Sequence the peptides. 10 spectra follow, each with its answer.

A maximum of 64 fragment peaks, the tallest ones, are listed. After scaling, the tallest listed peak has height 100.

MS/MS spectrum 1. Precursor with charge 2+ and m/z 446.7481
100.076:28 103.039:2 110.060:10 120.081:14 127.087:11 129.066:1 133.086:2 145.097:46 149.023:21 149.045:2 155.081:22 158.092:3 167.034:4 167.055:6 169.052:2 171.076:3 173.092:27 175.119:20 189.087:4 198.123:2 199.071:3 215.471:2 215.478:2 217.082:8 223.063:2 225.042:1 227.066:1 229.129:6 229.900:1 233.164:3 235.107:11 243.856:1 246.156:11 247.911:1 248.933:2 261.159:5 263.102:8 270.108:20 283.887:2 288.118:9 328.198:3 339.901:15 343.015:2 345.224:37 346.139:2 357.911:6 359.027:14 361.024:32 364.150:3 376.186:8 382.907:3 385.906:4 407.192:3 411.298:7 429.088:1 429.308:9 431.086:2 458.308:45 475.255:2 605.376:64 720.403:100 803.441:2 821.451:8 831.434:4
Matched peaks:
120.081	F immonium
145.097	a2
155.081	b2-H2O
158.092	y1-NH3
173.092	b2
175.119	y1
189.087	int(TD-CO)
199.071	int(TD-H2O)
217.082	int(TD)
229.129	y2-NH3
233.164	int(FL-CO)
235.107	int(DF-CO)
246.156	y2
261.159	int(FL)
263.102	int(DF)
270.108	b3-H2O
288.118	b3
328.198	y3-NH3
345.224	y3
346.139	int(TDF-H2O)
364.150	int(TDF)
376.186	int(DFL)
458.308	y4
475.255	int(DFLV)
605.376	y5
720.403	y6
803.441	y7-H2O
821.451	y7
Match: ATDFLVAR (firm)

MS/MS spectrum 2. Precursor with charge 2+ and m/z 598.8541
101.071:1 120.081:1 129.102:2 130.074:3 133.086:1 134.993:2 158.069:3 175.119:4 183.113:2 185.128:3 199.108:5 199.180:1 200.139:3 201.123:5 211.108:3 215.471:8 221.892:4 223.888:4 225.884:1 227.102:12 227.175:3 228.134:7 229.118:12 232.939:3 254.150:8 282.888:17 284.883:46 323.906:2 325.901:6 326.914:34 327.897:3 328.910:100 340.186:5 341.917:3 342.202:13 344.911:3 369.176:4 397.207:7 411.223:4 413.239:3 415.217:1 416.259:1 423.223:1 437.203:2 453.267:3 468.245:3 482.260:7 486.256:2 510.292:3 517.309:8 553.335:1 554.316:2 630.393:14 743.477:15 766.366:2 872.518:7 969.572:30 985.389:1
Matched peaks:
101.071	Q immonium
175.119	y1
200.139	a2
211.108	b2-NH3
228.134	b2
340.186	int(PEI)
416.259	y3
437.203	b4-NH3
453.267	int(PEII)
517.309	y4
554.316	int(PEIIT)
630.393	y5
743.477	y6
872.518	y7
969.572	y8
Match: INPEIITLQR (firm)

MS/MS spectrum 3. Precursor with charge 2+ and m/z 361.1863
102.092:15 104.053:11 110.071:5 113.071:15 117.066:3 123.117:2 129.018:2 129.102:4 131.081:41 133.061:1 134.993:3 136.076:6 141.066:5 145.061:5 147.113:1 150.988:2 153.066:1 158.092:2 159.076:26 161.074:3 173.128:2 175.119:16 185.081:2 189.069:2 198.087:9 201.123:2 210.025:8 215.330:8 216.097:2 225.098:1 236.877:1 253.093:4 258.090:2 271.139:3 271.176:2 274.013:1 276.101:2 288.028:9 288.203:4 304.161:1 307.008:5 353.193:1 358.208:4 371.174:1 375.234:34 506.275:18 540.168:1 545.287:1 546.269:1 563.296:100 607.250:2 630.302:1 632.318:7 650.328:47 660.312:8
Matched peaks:
104.053	M immonium
117.066	int(SG-CO)
131.081	a2
141.066	b2-H2O
145.061	int(SG)
158.092	y1-NH3
159.076	b2
161.074	int(GM-CO)
173.128	int(SI-CO)
175.119	y1
189.069	int(GM)
198.087	b3-H2O
201.123	int(SI)
216.097	b3
258.090	int(SGM-H2O)
271.176	y2-NH3
276.101	int(SGM)
288.203	y2
358.208	y3-NH3
375.234	y3
506.275	y4
545.287	y5-H2O
546.269	y5-NH3
563.296	y5
632.318	y6-H2O
650.328	y6
Match: ASGMSIR (firm)

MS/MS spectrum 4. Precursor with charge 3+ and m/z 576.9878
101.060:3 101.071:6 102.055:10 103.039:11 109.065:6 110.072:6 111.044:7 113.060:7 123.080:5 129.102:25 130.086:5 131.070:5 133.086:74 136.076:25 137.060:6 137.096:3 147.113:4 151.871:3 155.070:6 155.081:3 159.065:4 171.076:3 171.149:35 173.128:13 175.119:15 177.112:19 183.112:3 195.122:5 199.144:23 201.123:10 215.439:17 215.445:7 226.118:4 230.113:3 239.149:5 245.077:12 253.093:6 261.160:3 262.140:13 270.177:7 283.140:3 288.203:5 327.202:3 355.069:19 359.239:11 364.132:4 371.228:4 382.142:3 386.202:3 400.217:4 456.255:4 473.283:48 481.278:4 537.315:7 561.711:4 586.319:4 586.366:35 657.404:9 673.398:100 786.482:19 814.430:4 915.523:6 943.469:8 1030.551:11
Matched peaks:
101.071	Q immonium
102.055	E immonium
171.149	a2
173.128	int(SL-CO)
175.119	y1
183.112	int(SL-H2O)
199.144	b2
201.123	int(SL)
230.113	int(TQ)
245.077	int(DE)
288.203	y2
359.239	y3
371.228	b4
386.202	int(SINA)
400.217	int(VATQ)
456.255	y4-NH3
473.283	y4
481.278	b5-H2O
586.319	b6
586.366	y5
673.398	y6
786.482	y7
814.430	b8
915.523	y8
943.469	b9
1030.551	y9
Match: VVATQSLDELSINAIR (firm)

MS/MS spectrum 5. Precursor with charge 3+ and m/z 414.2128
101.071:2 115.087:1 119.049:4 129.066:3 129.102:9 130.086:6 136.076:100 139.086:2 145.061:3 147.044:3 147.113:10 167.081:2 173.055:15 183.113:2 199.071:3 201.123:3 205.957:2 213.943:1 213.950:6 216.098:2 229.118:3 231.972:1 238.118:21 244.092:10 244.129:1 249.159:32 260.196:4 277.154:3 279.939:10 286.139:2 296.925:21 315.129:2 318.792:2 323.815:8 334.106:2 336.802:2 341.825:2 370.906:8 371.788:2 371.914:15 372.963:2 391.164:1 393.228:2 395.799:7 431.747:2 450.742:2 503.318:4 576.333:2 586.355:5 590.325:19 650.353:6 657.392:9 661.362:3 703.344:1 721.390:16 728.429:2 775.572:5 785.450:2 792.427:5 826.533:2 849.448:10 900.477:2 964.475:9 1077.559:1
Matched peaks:
101.071	int(GA-CO)
129.066	int(GA)
129.102	y1-H2O
130.086	y1-NH3
136.076	Y immonium
145.061	int(DG-CO)
147.113	y1
173.055	int(DG)
201.123	int(LD-CO)
229.118	int(LD)
244.092	int(DGA)
244.129	int(DK)
249.159	a2
260.196	y2
277.154	b2
286.139	int(LDG)
315.129	int(DGAA)
334.106	int(AM(ox)D)
391.164	int(M(ox)DK)
503.318	y4
586.355	y5-CH4SO
650.353	y5
657.392	y6-CH4SO
721.390	y6
728.429	y7-CH4SO
785.450	y8-CH4SO
792.427	y7
849.448	y8
900.477	y9-CH4SO
964.475	y9
1077.559	y10
Match: YLDGAAM(ox)DKLK (firm)

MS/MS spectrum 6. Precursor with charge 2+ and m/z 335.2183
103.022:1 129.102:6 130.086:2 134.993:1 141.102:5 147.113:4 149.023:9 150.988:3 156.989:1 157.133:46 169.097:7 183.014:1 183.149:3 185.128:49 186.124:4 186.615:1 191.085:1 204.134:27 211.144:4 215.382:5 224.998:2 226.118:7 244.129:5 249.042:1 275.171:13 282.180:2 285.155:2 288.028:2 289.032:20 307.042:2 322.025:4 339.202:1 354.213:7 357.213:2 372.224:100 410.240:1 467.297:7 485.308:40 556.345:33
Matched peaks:
129.102	y1-H2O
130.086	y1-NH3
141.102	int(PA-CO)
147.113	y1
157.133	a2
169.097	int(PA)
183.149	int(LP-CO)
185.128	b2
186.124	y2-H2O
186.615	y4^2+
204.134	y2
211.144	int(LP)
226.118	int(PAG)
275.171	y3
282.180	int(ALP)
339.202	int(LPAG)
354.213	y4-H2O
372.224	y4
485.308	y5
556.345	y6
Match: LALPAGK (firm)

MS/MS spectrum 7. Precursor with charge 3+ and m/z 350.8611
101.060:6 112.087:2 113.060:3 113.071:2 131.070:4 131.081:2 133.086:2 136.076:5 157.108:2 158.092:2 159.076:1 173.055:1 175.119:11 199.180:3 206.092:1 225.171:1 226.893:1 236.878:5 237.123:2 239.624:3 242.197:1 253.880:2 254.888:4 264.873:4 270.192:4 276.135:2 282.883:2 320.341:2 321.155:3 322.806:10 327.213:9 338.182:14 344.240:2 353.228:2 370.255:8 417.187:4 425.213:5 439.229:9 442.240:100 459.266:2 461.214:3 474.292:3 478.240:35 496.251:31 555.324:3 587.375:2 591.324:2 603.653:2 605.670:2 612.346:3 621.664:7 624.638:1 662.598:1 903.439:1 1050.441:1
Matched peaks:
112.087	R-NH3 immonium
131.081	int(GT-CO)
136.076	Y immonium
157.108	y1-H2O
158.092	y1-NH3
159.076	int(GT)
173.055	int(GD)
175.119	y1
239.624	y4-H2O^2+
242.197	a2
270.192	b2
321.155	y2-NH3
327.213	b3
338.182	y2
425.213	b4-NH3
439.229	y3
442.240	b4
478.240	y4-H2O
496.251	y4
555.324	b5
591.324	y5-H2O
612.346	b6
Match: RLGDIGTYR (firm)

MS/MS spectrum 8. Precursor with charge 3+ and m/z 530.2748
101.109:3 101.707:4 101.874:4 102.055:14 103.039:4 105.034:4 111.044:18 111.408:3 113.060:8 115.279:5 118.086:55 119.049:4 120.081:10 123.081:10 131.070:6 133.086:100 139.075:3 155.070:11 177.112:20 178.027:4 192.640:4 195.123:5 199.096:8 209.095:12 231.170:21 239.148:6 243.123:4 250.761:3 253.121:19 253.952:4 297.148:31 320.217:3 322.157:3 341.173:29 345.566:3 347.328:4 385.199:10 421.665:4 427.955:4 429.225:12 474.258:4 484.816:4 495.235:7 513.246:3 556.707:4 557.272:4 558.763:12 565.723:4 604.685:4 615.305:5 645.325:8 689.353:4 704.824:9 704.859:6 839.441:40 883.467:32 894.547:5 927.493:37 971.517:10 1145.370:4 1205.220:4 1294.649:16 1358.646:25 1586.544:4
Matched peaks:
102.055	E immonium
118.086	y1
231.170	y2
558.763	b10^2+
615.305	b11^2+
1294.649	b12-CH4SO
1358.646	b12
Match: RRGDNAEM(ox)AVIELV (good)

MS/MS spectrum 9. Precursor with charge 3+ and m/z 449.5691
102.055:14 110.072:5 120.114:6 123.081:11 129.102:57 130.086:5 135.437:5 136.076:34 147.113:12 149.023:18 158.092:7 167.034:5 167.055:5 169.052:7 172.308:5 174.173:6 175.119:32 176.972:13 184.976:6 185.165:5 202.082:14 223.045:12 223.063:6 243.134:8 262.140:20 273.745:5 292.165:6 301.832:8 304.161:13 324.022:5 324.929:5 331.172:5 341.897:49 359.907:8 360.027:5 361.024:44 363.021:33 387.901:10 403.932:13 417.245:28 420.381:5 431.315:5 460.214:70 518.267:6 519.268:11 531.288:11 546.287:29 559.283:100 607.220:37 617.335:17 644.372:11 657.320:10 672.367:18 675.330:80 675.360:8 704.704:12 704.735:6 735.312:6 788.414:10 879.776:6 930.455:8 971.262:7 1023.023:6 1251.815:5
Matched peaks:
102.055	E immonium
158.092	y1-NH3
175.119	y1
304.161	y2
331.172	b3
417.245	y3
460.214	b4
531.288	a5
546.287	y4
559.283	b5
644.372	a6
657.320	y5-H2O
672.367	b6
675.330	y5
788.414	y6
930.455	b8
Match: RSSEVLEEIER (firm)

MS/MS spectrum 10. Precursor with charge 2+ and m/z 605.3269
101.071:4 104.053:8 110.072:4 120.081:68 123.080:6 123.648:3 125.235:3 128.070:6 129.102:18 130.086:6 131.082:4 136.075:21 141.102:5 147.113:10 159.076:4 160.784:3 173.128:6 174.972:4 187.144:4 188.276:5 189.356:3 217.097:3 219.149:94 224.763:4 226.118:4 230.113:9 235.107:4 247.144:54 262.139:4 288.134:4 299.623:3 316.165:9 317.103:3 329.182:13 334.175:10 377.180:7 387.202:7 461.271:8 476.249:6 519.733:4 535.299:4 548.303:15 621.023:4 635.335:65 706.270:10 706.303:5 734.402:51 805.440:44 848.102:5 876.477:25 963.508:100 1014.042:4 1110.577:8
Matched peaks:
120.081	F immonium
129.102	y1-H2O
130.086	y1-NH3
131.082	int(SA-CO)
147.113	y1
159.076	int(SA)
217.097	int(FS-H2O)
219.149	a2
230.113	int(SAA)
235.107	int(FS)
247.144	b2
316.165	b3-H2O
329.182	int(SAAV)
334.175	b3
377.180	int(FSAA)
387.202	b4-H2O
461.271	y5
476.249	b5
548.303	y6
635.335	y7
734.402	y8
805.440	y9
876.477	y10
963.508	y11
1110.577	y12
Match: VFSAAVSSGGSIK (firm)

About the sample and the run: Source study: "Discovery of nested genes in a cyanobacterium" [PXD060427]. Taxon: Synechocystis sp. PCC 6803. The proteins had been digested by trypsin. MS instrument: Q Exactive HF. Where isotope peaks gave a fragment's charge, it was converted to its singly charged m/z.